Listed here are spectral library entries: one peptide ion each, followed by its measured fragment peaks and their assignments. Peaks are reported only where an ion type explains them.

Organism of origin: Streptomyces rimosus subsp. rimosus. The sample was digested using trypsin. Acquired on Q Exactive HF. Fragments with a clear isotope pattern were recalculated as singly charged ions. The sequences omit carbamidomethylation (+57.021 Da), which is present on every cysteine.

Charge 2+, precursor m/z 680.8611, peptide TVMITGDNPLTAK
104.054,23% (immonium M)
129.103,5% (y1-H2O)
130.087,2% (y1-NH3)
147.113,4% (y1)
159.077,2% (internal TG)
173.129,100% (a2)
187.145,1% (internal IT-CO)
197.129,1% (internal IT-H2O)
200.141,1% (y2-H2O)
201.124,100% (b2)
203.122,1% (internal VM-CO)
211.145,2% (internal PL)
215.140,5% (internal IT)
217.138,42% (internal MI-CO)
218.149,4% (y2)
231.117,2% (internal VM)
245.133,12% (internal MI)
287.100,1% (internal GDN)
294.182,2% (internal PLT-H2O)
312.192,3% (internal PLT)
314.156,2% (b3-H2O)
319.199,13% (y3)
325.189,1% (internal NPL)
328.171,2% (internal MIT-H2O)
332.165,37% (b3)
346.180,5% (internal MIT)
383.230,2% (internal PLTA)
384.154,1% (internal GDNP)
388.148,3% (internal TGDN)
417.254,3% (a4)
445.252,3% (b4)
506.282,2% (y10-H2O^2+)
511.329,2% (y5-H2O)
529.336,29% (y5)
626.357,1% (y6-NH3)
643.379,16% (y6)
758.406,6% (y7)
815.428,35% (y8)
898.463,5% (y9-H2O)
916.476,100% (y9)
1011.557,2% (y10-H2O)
1029.560,32% (y10)
1142.583,3% (y11-H2O)
1160.601,38% (y11)
ID confidence: 99%